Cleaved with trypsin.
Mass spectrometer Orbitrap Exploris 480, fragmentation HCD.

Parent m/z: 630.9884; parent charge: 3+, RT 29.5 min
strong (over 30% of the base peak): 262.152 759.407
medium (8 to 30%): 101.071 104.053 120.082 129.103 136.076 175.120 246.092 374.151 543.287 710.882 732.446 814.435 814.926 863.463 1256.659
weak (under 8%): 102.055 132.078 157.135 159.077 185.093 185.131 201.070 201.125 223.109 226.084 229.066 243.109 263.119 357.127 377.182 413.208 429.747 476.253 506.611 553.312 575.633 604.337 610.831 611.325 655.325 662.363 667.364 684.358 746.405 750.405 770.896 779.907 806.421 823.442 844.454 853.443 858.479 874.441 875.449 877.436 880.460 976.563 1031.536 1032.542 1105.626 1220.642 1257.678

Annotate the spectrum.
175.12 y1; 262.15 y2; 377.18 y3; 476.25 y4; 604.34 y5; 732.45 y6; 976.56 y8; 1105.63 y9; 553.31 y9^2; 1220.64 y10; 610.83 y10^2; 667.36 y11^2; 710.88 y12^2; 759.41 y13^2; 506.61 y13^3; 823.44 y14^2; 880.46 y15^2; 246.09 b2; 374.15 b3; 750.41 y13-18^2; 814.44 y14-18^2; 814.93 y14-17^2; 229.07 b2-17; 357.13 b3-17; 185.09 internal-PS; 201.13 internal-SL; 243.11 internal-NQ; 413.21 internal-PSLD; 101.07 immonium Q; 102.06 immonium E; 104.05 immonium M

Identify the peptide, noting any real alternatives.
MNQPSLDELMKKVDSR
P(correct): 0.99